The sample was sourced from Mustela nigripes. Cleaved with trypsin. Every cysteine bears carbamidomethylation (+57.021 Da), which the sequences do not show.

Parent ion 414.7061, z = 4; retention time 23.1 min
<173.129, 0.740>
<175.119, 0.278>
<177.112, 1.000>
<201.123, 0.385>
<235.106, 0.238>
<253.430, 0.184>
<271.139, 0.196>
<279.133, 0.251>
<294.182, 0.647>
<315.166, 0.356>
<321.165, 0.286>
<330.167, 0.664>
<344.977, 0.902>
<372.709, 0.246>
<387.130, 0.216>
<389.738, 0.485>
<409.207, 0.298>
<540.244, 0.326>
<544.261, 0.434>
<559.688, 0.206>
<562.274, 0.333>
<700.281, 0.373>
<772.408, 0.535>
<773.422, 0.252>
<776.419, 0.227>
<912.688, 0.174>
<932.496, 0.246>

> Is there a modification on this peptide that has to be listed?
Nope.

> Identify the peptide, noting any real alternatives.
LHHSSPILACMDFK [almost certain, 99%]

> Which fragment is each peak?
- 294.182: y2
- 321.165: b6-H2O 2+
- 330.167: b6 2+
- 409.207: y3
- 540.244: y4
- 544.261: b5-H2O
- 562.274: b5
- 700.281: y5
- 772.408: b7